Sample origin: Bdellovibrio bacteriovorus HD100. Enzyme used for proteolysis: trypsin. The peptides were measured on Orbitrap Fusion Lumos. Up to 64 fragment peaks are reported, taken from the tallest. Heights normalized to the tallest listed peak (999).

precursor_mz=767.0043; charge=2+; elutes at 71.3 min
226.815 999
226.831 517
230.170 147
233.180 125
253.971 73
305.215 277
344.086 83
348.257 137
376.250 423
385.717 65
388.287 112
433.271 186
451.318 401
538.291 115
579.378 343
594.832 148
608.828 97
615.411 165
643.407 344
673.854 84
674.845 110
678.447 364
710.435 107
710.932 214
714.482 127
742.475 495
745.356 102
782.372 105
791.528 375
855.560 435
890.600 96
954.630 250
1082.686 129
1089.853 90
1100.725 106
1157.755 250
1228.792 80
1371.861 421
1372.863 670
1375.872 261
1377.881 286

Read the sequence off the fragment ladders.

The precursor at m/z 767.0043, charge 2+, has a neutral mass of 1531.994 Da.

Here is the y series, read from the C-terminus and starting from water plus a proton (19.018):
y1 451.318: +432.300 = K(+304.21)
y2 579.378: +128.060 = Q
y3 678.447: +99.069 = V
y4 791.528: +113.081 = L/I
y5 890.600: +99.072 = V
y7 1100.725: +210.125 = tentatively L/I + P, order unknown
y8 1157.755: +57.030 = G
Taking the last y ion from MH+ leaves 375.25 = A with the terminal +304.21

Series: b; read from: N-terminus; start: a proton (1.007):
b1 376.250: +375.243 = A with the terminal +304.21
b2 433.271: +57.021 = G
b4 643.407: +210.136 = tentatively L/I + P, order unknown
b5 742.475: +99.068 = V
b6 855.560: +113.085 = L/I
b7 954.630: +99.070 = V
b8 1082.686: +128.056 = Q
(MH+ - H2O) less the final b ion: 432.30 = K(+304.21)

What the steps support is [TMTpro]-AG(210.136 Da)VLVQK[TMTpro]; they leave the rest open. I and L are not distinguished.

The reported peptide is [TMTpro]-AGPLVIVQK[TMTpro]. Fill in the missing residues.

The gap of 210.136 is PL, calculated 210.137.
Its calculated mass is 1531.995 Da, and the precursor gives 1531.994.

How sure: firm
Fragment assignments:
- 305.215: intact tag
- 348.257: a1
- 376.250: b1
- 433.271: b2
- 451.318: y1
- 579.378: y2
- 615.411: a4
- 643.407: b4
- 678.447: y3
- 714.482: a5
- 742.475: b5
- 791.528: y4
- 855.560: b6
- 890.600: y5
- 954.630: b7
- 1082.686: b8
- 1100.725: y7
- 1157.755: y8